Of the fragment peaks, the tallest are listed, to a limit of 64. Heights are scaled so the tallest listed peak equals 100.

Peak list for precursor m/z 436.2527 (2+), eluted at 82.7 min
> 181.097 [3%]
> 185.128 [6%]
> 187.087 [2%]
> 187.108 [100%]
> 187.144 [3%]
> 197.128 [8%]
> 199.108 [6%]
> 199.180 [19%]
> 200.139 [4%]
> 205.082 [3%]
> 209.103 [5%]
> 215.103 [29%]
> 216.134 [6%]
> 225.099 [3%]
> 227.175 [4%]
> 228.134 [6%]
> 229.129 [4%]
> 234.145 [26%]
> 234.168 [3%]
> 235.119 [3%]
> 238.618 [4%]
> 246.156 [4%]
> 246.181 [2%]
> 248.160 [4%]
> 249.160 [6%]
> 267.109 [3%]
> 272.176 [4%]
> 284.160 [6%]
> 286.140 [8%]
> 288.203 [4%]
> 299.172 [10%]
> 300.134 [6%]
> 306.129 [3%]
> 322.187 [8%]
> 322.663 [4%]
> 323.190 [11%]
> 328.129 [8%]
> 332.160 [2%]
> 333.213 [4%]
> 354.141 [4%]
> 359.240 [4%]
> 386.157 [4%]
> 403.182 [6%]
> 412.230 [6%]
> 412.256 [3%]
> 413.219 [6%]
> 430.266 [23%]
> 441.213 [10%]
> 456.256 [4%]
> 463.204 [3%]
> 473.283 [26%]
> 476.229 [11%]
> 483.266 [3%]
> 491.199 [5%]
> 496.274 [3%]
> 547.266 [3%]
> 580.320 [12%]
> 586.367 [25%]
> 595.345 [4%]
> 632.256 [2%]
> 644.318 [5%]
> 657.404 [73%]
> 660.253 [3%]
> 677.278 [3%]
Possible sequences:
* DVALNIAR: near certain, 99%
Mods: none
Molecular formula: C37H66N12O12
Matched intensity: 51%
Backbone bonds with an ion: 5 of 7
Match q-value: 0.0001
Organism: Chlorobaculum tepidum
Neutral mass: 870.491 Da
Identified fragments:
246.156	y2 +AR
359.240	y3 +I
473.283	y4 +N
586.367	y5 +L
657.404	y6 +A
215.103	b2 +DV
286.140	b3 +A
229.129	y2-NH3
456.256	y4-NH3
187.108	a2
185.128	int AL
200.139	int LN-CO
228.134	int LN
299.172	int ALN
412.256	int ALNI

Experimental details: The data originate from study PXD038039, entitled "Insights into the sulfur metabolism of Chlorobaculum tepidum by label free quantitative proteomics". Organism(s): Chlorobaculum tepidum TLS. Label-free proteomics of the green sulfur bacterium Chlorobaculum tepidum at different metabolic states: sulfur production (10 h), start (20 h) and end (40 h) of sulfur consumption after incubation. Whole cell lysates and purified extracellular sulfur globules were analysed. Conditions of this sample: material: whole cell lysate; time: 20 hours post incubation. Proteolysis: trypsin. The data were collected using HCD fragmentation.